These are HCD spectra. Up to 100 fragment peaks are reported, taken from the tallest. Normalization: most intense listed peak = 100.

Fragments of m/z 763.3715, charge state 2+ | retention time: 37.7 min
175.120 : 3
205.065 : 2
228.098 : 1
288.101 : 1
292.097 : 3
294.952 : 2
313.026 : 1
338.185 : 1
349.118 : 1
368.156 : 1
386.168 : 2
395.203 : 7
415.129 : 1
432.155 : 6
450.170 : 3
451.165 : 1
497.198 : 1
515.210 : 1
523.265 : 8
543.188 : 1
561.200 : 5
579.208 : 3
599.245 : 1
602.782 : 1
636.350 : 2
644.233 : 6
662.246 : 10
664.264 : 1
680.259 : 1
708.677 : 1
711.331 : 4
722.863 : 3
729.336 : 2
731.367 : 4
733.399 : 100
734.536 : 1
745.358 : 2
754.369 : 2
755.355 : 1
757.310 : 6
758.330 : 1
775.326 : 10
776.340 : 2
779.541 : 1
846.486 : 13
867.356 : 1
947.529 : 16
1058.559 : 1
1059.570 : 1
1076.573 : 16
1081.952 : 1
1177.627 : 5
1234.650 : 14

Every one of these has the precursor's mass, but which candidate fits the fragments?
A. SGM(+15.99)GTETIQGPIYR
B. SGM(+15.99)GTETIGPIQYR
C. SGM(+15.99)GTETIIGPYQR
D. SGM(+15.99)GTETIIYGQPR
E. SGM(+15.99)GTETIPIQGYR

The answer is E. b and y ions with a match: 13 for A, 13 for B, 12 for C, 12 for D and 16 for E.

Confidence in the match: almost certain, 99%
What each peak is:
y6: 733.399
y9: 1076.573
y8: 947.529
y11: 1234.650
y7: 846.486
b7-H2O: 662.246
b8-H2O: 775.326
y4: 523.265
y3: 395.203
b5-H2O: 432.155
y10: 1177.627
b6-H2O: 561.200
precursor-CH4SO(2+): 731.367
y13-NH3(2+): 711.331
y1: 175.120
b3: 292.097
b5: 450.170
b6: 579.208
y5: 636.350
b5-CH4SO: 386.168
int(GM(+15.99)): 205.065
precursor-H2O(2+): 754.369
y9-H2O 13C: 1059.570
b6-CH4SO: 515.210
b4: 349.118
y9-H2O: 1058.559
b3-CH4SO: 228.098
b7: 680.259
y2: 338.185